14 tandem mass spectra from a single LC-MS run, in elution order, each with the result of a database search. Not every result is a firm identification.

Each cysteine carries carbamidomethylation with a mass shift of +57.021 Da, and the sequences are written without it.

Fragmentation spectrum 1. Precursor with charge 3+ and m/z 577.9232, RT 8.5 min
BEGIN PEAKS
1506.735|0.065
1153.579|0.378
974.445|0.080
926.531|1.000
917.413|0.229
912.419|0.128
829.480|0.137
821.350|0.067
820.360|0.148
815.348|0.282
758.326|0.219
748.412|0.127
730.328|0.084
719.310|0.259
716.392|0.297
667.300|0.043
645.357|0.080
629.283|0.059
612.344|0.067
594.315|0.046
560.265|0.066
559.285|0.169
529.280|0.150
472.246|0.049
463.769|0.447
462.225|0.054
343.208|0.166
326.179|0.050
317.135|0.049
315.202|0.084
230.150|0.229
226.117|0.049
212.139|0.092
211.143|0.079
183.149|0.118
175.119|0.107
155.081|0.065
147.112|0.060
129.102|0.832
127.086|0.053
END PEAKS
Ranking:
1. CRPNTQ[+0.9840]GPTCSEPAR | 0.85
Assignments: y1 at 175.119, b2 at 317.135, y3-NH3 at 326.179, y3 at 343.208, y4 at 472.246, y5 at 559.285, b5 at 629.283, y6 at 719.310, a6 at 730.328, b6 at 758.326, b7 at 815.348, y7 at 820.360, y8 at 917.413, y9 at 974.445

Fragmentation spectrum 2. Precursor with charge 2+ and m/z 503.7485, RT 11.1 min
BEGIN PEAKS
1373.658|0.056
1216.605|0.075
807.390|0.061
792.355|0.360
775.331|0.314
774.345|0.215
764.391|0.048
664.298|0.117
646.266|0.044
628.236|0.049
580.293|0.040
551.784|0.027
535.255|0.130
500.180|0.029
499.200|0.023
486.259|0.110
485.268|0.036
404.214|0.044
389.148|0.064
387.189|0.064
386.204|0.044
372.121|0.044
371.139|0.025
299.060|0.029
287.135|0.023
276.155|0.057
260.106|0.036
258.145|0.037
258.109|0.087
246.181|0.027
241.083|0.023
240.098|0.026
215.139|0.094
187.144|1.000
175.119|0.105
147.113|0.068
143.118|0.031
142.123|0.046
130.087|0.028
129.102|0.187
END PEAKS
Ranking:
1. TIQEMQQ[+0.9840]K | 0.99
Assignments: y1-H2O at 129.102, y1-NH3 at 130.087, y1 at 147.113, a2 at 187.144, b2 at 215.139, int. QE-H2O at 240.098, int. QE at 258.109, y2-H2O at 258.145, int. MQ at 260.106, y2 at 276.155, int. QEM-H2O at 371.139, y3-H2O at 386.204, y3-NH3 at 387.189, int. QEM at 389.148, y3 at 404.214, y4 at 535.255, y5 at 664.298, y6-H2O at 774.345, y6-NH3 at 775.331, y6 at 792.355

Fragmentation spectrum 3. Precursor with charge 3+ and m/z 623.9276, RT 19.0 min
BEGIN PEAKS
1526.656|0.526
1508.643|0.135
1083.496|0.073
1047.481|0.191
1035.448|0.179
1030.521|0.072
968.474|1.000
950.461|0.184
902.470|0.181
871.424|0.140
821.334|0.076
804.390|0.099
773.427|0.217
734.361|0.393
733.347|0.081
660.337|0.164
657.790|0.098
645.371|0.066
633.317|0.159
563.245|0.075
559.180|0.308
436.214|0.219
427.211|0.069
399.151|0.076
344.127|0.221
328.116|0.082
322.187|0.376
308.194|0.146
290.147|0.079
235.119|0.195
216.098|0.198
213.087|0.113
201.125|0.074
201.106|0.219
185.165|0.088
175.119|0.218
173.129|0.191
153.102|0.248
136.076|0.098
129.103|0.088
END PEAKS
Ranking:
1. PMDPDACDPHTGQCLR | 0.99
Assignments: y1 at 175.119, a2 at 201.106, int. DP at 213.087, int. PH at 235.119, int. DPD at 328.116, b3 at 344.127, int. DPDA at 399.151, y7-H2O^2 at 427.211, y7^2 at 436.214, int. PDACD at 559.180, y5 at 633.317, y11^2 at 657.790, y6 at 734.361, y14^2 at 821.334, y7 at 871.424, y8-H2O at 950.461, y8 at 968.474, y9 at 1083.496, y13-H2O at 1508.643, y13 at 1526.656

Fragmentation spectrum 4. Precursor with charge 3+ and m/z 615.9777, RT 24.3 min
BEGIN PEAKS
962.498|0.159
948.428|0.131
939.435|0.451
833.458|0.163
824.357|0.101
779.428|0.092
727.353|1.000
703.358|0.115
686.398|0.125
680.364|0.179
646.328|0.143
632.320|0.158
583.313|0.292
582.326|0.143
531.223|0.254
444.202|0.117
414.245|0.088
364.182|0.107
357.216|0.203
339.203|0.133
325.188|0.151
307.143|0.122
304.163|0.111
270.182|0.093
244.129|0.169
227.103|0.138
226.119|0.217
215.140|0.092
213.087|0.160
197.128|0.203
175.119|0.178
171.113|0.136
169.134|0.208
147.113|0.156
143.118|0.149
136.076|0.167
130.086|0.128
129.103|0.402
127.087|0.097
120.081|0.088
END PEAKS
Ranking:
1. DKLPQ[+0.9840]PVQPDPVSHCK | 0.95
Assignments: y1-H2O at 129.103, y1-NH3 at 130.086, y1 at 147.113, int. PV-CO at 169.134, int. PV at 197.128, int. PD at 213.087, b2-H2O at 226.119, b2-NH3 at 227.103, b2 at 244.129, y2 at 307.143, int. PVQ at 325.188, b3-H2O at 339.203, b3 at 357.216, y6^2 at 364.182, y3 at 444.202, b5 at 583.313, y11^2 at 632.320, b6 at 680.364, y6 at 727.353, b7 at 779.428, y8 at 939.435

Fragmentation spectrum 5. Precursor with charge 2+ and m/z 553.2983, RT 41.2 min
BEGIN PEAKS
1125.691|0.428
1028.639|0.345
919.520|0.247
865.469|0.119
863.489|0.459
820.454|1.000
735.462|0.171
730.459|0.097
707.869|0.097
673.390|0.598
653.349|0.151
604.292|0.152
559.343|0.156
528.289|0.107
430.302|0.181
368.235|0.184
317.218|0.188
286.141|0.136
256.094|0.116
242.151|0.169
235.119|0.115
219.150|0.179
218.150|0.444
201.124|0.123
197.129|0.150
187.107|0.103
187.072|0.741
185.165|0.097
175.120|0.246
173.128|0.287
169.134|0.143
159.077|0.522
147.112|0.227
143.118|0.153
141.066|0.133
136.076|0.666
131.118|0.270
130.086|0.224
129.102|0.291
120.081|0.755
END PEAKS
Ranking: no confident match

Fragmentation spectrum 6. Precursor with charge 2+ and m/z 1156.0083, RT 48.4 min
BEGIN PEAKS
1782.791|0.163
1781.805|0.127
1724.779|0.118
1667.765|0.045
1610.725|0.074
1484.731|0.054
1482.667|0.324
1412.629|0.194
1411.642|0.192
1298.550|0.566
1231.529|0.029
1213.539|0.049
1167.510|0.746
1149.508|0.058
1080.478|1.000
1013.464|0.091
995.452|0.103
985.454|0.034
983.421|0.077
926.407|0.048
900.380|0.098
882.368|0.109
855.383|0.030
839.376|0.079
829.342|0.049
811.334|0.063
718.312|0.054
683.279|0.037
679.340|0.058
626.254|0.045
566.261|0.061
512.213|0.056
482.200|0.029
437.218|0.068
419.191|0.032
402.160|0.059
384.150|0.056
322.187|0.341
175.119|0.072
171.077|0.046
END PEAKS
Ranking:
1. TGAGDQGGGQALMSPGSCLEDFR | 0.99
Assignments: y1 at 175.119, y2 at 322.187, b5-H2O at 384.150, b5 at 402.160, y3 at 437.218, b6-H2O at 512.213, y4 at 566.261, b8-H2O at 626.254, y5 at 679.340, b9-H2O at 683.279, b10-H2O at 811.334, b10 at 829.342, y6 at 839.376, b11-H2O at 882.368, b11 at 900.380, y7 at 926.407, y8 at 983.421, b12-H2O at 995.452, b12 at 1013.464, y9 at 1080.478, y10-H2O at 1149.508, y10 at 1167.510, b14-H2O at 1213.539, b14 at 1231.529, y11 at 1298.550, y12 at 1411.642, y13 at 1482.667, y14 at 1610.725, y15 at 1667.765, y16 at 1724.779, y17 at 1781.805

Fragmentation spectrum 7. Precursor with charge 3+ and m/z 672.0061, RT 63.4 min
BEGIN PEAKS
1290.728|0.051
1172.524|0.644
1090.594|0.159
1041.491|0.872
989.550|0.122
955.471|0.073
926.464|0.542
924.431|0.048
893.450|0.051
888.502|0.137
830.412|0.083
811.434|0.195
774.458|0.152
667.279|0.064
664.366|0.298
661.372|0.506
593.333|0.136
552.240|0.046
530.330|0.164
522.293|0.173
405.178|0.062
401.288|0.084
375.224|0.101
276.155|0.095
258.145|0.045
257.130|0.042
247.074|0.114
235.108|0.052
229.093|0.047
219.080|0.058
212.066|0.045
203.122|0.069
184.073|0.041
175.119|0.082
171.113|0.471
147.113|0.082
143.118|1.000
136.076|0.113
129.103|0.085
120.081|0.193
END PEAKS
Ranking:
1. NNK[+27.9949]DSHSLTTNIMEILR | 0.85
Assignments: y1 at 175.119, b2-NH3 at 212.066, b2 at 229.093, y3 at 401.288, y4 at 530.330, y10-H2O^2 at 593.333, y5 at 661.372, y6 at 774.458, y7 at 888.502, b8 at 924.431, y8 at 989.550, y9 at 1090.594, y11 at 1290.728

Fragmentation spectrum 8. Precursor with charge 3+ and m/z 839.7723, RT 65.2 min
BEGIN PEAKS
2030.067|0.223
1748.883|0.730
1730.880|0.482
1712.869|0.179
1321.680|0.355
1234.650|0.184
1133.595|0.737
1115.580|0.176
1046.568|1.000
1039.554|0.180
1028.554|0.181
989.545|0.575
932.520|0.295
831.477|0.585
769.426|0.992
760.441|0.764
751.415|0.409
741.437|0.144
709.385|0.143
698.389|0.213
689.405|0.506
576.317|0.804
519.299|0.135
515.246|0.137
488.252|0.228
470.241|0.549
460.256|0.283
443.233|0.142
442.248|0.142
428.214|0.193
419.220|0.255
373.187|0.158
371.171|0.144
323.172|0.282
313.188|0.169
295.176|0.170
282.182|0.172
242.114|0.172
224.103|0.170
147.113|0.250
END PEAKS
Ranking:
1. GPSVFPLAPSSK[+27.9949]STSGGTAALGCLVK | 0.90
Assignments: y1 at 147.113, b3-H2O at 224.103, b3 at 242.114, int. PLA at 282.182, int. AALG at 313.188, b4-H2O at 323.172, int. PSSK[+27.9949] at 428.214, a5 at 460.256, b5-H2O at 470.241, b5 at 488.252, int. PSSK[+27.9949]S at 515.246, y4 at 519.299, y5 at 576.317, y6 at 689.405, b7 at 698.389, b8-H2O at 751.415, y7 at 760.441, b8 at 769.426, y8 at 831.477, y9 at 932.520, y10 at 989.545, y11-H2O at 1028.554, y11 at 1046.568, y12-H2O at 1115.580, y12 at 1133.595, y13 at 1234.650, y14 at 1321.680, y18-H2O at 1730.880, y18 at 1748.883, y21 at 2030.067

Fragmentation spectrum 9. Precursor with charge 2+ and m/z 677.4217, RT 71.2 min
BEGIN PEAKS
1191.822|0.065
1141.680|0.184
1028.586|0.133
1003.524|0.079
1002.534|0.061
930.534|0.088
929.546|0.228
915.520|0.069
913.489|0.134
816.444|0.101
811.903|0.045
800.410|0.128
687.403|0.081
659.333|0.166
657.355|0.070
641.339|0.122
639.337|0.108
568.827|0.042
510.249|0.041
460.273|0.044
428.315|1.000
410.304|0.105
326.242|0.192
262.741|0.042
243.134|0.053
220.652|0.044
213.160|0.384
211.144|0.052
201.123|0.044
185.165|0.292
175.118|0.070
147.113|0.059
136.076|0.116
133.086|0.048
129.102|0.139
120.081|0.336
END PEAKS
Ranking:
1. VLLVLELQGLQ[+0.9840]K | 0.50
2. VLLVLELQ[+0.9840]GLQK | 0.45
The site of the modification is ambiguous.
Assignments for the leading candidate: y1-H2O at 129.102, y1 at 147.113, a2 at 185.165, b2 at 213.160, b3 at 326.242, y6 at 687.403, y7 at 816.444, y8 at 929.546, y9 at 1028.586, y10 at 1141.680

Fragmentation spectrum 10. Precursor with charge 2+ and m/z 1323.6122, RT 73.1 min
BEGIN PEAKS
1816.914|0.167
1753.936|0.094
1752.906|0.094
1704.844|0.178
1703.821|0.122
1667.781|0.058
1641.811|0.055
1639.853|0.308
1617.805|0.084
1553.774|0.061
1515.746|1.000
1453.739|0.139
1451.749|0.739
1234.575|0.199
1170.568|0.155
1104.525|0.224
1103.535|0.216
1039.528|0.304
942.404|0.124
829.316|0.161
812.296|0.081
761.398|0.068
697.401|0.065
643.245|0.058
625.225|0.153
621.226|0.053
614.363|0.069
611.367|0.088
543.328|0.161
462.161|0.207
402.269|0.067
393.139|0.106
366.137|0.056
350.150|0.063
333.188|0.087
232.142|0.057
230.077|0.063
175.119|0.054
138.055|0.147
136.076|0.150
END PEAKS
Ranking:
1. NDYSYWLSTPALMPMNM[+15.9949]APITGR at M+1 | 0.90
2. NDYSYWLSTPALMPM[+15.9949]NMAPITGR at M+1 | 0.05
The site of the modification is ambiguous.
Assignments for the leading candidate: imm Y at 136.076, y1 at 175.119, b2 at 230.077, y2 at 232.142, y3 at 333.188, int. YW at 350.150, b3 at 393.139, b4-H2O at 462.161, y5 at 543.328, y6 at 614.363, b5-H2O at 625.225, y7-CH4SO at 697.401, y7 at 761.398, b6-NH3 at 812.296, b6 at 829.316, b7 at 942.404, y10 at 1103.535, y11 at 1234.575, y14-CH4SO at 1451.749, y14 at 1515.746, y16 at 1703.821, y17-CH4SO at 1752.906, y17 at 1816.914

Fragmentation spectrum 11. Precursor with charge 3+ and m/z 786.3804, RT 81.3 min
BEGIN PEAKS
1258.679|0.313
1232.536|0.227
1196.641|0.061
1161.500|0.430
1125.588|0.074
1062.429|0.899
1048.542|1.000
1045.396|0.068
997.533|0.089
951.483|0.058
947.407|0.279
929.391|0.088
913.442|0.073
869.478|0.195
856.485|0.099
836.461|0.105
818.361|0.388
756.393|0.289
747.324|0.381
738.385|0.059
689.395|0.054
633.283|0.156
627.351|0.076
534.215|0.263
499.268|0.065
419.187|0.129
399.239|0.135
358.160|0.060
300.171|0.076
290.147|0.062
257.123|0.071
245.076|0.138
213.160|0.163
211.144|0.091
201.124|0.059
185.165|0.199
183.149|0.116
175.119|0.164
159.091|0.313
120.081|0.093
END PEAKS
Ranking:
1. EKQLQELQQQQEEEERQ[+0.9840]R | 0.15
2. EKQLQELQQQQEEEER[+0.9840]QR | 0.10
3. EKQLQELQQQQ[+0.9840]EEEERQR | 0.10
4. EKQLQELQQQ[+0.9840]QEEEERQR | 0.10
The site of the modification is ambiguous.
Assignments for the leading candidate: y1 at 175.119, b8^2 at 499.268, b5 at 627.351, b6-H2O at 738.385, b6 at 756.393, b7 at 869.478, b8 at 997.533, b9 at 1125.588, y9 at 1232.536

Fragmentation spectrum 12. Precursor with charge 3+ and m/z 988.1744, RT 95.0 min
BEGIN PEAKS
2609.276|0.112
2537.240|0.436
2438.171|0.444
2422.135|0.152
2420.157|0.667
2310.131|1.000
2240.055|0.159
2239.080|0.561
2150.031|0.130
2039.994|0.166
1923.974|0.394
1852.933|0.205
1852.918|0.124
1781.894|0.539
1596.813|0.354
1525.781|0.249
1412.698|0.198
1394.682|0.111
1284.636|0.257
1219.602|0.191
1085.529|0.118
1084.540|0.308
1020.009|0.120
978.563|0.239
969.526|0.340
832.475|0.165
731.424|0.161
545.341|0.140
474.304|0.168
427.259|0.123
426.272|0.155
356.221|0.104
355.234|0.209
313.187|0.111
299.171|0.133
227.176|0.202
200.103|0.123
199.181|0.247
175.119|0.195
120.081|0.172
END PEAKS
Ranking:
1. ILQAVQAAEDAAGQALQQ[+0.9840]ADHTWATVVR | 0.85
Assignments: y1 at 175.119, a2 at 199.181, int. QA at 200.103, b2 at 227.176, int. QAV at 299.171, int. LQA at 313.187, b3 at 355.234, b4 at 426.272, y4 at 474.304, y5 at 545.341, y6 at 731.424, y7 at 832.475, y8 at 969.526, y19^2 at 1020.009, y23^2 at 1219.602, y11 at 1284.636, y12 at 1412.698, y13 at 1525.781, y14 at 1596.813, y16 at 1781.894, y17 at 1852.933, y18 at 1923.974, y20-H2O at 2150.031, y21 at 2239.080, y22 at 2310.131, y23-H2O at 2420.157, y23 at 2438.171, y24 at 2537.240

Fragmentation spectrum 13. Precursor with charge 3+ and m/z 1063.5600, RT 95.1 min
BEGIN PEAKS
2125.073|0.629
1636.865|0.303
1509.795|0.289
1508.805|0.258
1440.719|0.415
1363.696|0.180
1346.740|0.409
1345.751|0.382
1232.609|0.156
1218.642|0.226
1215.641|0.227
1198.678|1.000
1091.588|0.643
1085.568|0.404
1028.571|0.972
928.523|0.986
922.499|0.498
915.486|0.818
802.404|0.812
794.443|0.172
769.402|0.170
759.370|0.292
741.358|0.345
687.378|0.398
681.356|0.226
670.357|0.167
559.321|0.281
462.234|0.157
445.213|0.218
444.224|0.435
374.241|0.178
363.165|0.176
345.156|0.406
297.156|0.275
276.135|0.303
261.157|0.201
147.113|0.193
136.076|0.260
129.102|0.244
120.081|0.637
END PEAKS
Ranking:
1. FQSVPAQ[+0.9840]PGQTSPLLQYFGILLDQGQLNK | 0.95
Assignments: imm F at 120.081, y1-H2O at 129.102, imm Y at 136.076, y1 at 147.113, y2 at 261.157, b2 at 276.135, b3-H2O at 345.156, b3 at 363.165, y3 at 374.241, b4-H2O at 444.224, b4-NH3 at 445.213, b4 at 462.234, y5 at 559.321, y6-NH3 at 670.357, y6 at 687.378, b7-H2O at 741.358, b7 at 759.370, y7 at 802.404, y8 at 915.486, y9 at 1028.571, y11 at 1198.678, y22^2 at 1215.641, y12 at 1345.751, y13 at 1508.805, y14 at 1636.865

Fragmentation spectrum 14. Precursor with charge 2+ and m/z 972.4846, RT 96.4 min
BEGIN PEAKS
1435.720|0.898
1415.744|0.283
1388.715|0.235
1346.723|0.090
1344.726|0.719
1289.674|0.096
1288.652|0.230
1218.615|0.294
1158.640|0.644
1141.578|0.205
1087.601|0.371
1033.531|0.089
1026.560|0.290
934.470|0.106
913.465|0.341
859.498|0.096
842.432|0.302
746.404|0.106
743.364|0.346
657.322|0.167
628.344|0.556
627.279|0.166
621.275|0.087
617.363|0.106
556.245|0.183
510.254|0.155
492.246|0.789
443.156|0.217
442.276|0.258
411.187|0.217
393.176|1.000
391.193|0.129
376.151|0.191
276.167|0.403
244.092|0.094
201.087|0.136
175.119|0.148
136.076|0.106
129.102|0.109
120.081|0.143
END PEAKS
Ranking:
1. DGLNEAWADLLELIDTR | 0.90
Assignments: y1 at 175.119, y2 at 276.167, y3 at 391.193, y5 at 617.363, y6 at 746.404, y9 at 1087.601, y10 at 1158.640, y11 at 1344.726, y12 at 1415.744

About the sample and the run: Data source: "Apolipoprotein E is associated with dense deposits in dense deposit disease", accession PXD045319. This sample is of Homo sapiens origin. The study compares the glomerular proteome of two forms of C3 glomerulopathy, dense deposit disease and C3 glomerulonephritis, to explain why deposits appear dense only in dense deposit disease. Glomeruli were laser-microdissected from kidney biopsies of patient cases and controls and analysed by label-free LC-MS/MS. Sample conditions: material: laser-microdissected glomeruli (FFPE kidney biopsy). Protease for the digest: trypsin.